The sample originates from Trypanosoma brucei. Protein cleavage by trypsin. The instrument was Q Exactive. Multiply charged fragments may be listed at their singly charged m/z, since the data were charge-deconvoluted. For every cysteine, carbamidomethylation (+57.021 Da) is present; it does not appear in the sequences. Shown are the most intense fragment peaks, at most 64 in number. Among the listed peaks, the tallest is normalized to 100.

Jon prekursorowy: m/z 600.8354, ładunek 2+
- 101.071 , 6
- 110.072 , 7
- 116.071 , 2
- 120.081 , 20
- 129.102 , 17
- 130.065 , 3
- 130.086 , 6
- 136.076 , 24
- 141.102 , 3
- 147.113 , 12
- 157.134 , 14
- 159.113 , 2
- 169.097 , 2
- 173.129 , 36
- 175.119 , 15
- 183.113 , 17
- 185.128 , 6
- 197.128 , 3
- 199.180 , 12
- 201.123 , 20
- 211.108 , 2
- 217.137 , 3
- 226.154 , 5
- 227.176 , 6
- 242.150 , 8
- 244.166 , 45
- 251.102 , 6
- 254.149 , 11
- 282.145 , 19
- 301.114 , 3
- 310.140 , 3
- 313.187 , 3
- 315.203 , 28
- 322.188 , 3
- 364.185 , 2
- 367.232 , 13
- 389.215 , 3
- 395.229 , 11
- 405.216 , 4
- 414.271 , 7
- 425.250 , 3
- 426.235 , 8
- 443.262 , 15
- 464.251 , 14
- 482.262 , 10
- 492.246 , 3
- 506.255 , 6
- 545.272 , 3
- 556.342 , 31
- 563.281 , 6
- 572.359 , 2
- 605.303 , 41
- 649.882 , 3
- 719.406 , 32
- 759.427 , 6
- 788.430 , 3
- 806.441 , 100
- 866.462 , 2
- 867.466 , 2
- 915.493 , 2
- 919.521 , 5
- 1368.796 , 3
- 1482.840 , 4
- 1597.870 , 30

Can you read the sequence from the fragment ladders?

Converting the precursor at m/z 600.8354 (2+) to neutral mass gives 1199.656 Da.

y ions, from the C-terminus, starting at water plus a proton (19.018):
y1 147.113: +128.095 = K
y2 244.166: +97.053 = P
y3 315.203: +71.037 = A
y4 443.262: +128.059 = Q
y5 556.342: +113.080 = L/I
y6 719.406: +163.064 = Y
y7 806.441: +87.035 = S
y8 919.521: +113.080 = L/I
The last y ion falls 281.14 short of MH+, which corresponds to an unread stretch

b series read N-terminus first; origin at a proton (1.007):
b 211.108: +210.101 = an unread stretch
b 282.145: +71.037 = A
b 395.229: +113.084 = L/I
b 482.262: +87.033 = S

What the steps support is (210.101 Da)ALSYLQAPK; they leave the rest open. L is written for L/I.

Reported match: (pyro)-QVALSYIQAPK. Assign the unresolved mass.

210.101 = (pyro)-QV (calculated 210.100)
Peptide mass: 1199.655 Da (calculated).

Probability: 99%
Interpreted peaks:
806.441: y7
244.166: y2
173.129: int. LS-CO
719.406: y6
556.342: y5
315.203: y3
136.076: imm Y
201.123: int. LS
282.145: b3
129.102: y1-H2O
183.113: a2
443.262: y4
157.134: int. AL-CO
464.251: b5-H2O
367.232: a4
147.113: y1
395.229: b4
254.149: a3
482.262: b5
242.150: int. IQ
426.235: y4-NH3
101.071: imm Q
251.102: int. SY
130.086: y1-NH3
185.128: int. AL
919.521: y8
226.154: y2-H2O
405.216: int. YIQ
492.246: int. SYIQ
425.250: y4-H2O
313.187: int. IQA
141.102: int. AP-CO
788.430: y7-H2O
169.097: int. AP
364.185: int. LSY
211.108: b2